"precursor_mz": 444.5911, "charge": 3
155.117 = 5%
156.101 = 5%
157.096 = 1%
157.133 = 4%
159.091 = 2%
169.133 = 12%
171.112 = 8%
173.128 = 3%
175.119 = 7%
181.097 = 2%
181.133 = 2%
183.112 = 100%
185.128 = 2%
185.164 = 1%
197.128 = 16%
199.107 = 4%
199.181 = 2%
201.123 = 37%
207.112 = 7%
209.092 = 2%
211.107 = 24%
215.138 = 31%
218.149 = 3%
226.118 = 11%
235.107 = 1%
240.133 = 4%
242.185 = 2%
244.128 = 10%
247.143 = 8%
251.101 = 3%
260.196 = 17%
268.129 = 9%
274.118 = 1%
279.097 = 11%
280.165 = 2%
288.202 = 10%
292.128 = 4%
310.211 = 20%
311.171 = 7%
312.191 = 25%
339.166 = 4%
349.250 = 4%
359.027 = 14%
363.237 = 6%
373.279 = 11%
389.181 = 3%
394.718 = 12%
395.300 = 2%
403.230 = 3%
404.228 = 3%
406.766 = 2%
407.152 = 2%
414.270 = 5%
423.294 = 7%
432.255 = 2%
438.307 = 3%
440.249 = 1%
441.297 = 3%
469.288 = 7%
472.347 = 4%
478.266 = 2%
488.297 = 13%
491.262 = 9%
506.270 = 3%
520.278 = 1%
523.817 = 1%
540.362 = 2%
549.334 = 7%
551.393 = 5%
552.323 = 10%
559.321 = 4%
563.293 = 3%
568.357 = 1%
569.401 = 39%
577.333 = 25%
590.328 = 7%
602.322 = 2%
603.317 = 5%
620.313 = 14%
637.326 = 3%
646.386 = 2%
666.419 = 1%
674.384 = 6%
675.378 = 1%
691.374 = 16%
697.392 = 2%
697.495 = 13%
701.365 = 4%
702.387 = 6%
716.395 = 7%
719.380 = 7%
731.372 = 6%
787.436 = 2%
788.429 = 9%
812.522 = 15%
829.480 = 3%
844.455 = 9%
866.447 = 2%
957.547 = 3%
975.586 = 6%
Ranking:
- EVGAYDKPVLLK [0.99]
Modifications: none
Formula: C62H102N14O18
Monoisotopic mass: 1330.7497 Da
Intensity explained: 31%
Bond coverage: 9 of 11
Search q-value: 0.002
Neutral mass: 1330.751 Da
Stretches of unproven order: E1-V2, L11-K12
Marked peaks: 201.123 is a2 | 211.107 is b2-H2O | 242.185 is y2-H2O | 260.196 is y2 | 268.129 is b3-H2O | 292.128 is int. GAY | 310.211 is int. PVL | 339.166 is b4-H2O | 349.250 is y6++ | 373.279 is y3 | 406.766 is y7++ | 407.152 is int. GAYD | 423.294 is int. PVLL | 438.307 is int. KPVL | 440.249 is int. DKPV | 472.347 is y4 | 488.297 is y8++ | 523.817 is y9++ | 552.323 is y10++ | 569.401 is y5 | 697.495 is y6 | 812.522 is y7 | 975.586 is y8

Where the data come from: Species sampled: Nitrospira marina Nb-295. Experimental condition: strain: Nb-295; material: cells. Digested with trypsin. MS instrument: Q Exactive.